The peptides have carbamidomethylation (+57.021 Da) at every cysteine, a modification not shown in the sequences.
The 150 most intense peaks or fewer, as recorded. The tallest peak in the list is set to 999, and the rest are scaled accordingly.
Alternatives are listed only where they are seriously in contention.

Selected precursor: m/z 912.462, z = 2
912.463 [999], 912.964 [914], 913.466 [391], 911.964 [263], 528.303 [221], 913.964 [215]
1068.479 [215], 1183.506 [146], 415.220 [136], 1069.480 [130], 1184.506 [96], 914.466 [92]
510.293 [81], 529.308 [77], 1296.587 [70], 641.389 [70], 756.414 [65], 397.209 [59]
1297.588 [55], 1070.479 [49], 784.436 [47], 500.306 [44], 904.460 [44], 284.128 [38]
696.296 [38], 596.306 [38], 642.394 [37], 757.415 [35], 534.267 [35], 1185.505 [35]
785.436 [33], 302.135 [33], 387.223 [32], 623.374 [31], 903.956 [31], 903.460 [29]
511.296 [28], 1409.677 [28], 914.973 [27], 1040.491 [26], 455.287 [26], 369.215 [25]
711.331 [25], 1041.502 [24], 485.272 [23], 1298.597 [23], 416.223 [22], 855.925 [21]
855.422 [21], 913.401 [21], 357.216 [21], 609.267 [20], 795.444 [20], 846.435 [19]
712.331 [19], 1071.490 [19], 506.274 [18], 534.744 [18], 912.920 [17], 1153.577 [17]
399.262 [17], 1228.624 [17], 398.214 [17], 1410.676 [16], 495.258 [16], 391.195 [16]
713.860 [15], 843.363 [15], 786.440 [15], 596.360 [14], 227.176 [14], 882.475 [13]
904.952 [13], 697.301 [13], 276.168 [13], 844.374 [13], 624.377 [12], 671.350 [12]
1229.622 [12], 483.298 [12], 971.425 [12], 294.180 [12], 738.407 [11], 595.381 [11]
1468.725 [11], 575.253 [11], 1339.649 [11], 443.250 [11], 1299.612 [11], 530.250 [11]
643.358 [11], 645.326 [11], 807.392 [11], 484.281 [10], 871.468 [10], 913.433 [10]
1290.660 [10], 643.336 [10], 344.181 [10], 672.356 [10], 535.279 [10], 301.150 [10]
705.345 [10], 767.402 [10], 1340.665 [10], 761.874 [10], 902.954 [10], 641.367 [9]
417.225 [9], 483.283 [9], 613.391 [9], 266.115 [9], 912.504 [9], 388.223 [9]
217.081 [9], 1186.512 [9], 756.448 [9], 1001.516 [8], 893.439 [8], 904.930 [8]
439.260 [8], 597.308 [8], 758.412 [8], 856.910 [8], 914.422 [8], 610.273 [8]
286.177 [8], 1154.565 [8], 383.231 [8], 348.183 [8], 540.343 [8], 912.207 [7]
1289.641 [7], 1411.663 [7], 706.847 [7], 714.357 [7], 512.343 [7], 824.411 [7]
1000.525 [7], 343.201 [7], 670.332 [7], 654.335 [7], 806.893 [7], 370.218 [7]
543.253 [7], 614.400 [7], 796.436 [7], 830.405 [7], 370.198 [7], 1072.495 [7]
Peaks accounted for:
  276.168 y2 +TR
  391.195 y3 +D
  609.267 y5 +SM
  696.296 y6 +S
  843.363 y7 +F
  302.135 b3 +ETA
  415.220 b4 +L
  528.303 b5 +L
  641.389 b6 +I
  756.414 b7 +D
  284.128 b3-H2O
  397.209 b4-H2O
  510.293 b5-H2O
  623.374 b6-H2O
  738.407 b7-H2O
  643.336 b12-NH3²⁺
  387.223 a4
  500.306 a5
  613.391 a6
  903.460 p-H2O²⁺
  912.463 p²⁺
  286.177 internal TAL
  399.262 internal TALL
  455.287 internal LLID
  388.223 a4 M+1
  398.214 b4-H2O M+1
  416.223 b4 M+1
  417.225 b4 M+2
  511.296 b5-H2O M+1
  529.308 b5 M+1
  610.273 y5 M+1
  614.400 a6 M+1
  624.377 b6-H2O M+1
  642.394 b6 M+1
  697.301 y6 M+1
  757.415 b7 M+1
  758.412 b7 M+2
  903.956 p-H2O²⁺ M+1
  904.460 p-H2O²⁺ M+2
  912.964 p²⁺ M+1
  913.466 p²⁺ M+2
  913.964 p²⁺ M+3
First choice: ETALLIDPKFSSMDTR
Posterior probability: 99%
Formula: C79H130N20O27S
Theoretical neutral mass: 1822.9135 Da
Bond coverage: 10 of 15
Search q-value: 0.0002
Precursor neutral mass: 1822.909 Da
Residues the ladder does not order: E1-A3, P8-K9, S12-M13, T15-R16

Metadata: The sample derives from Adineta vaga. Conditions of this sample: material: whole animal soluble protein extract. Digestion of the proteins employed trypsin. Measurements were performed with timsTOF Pro as the instrument.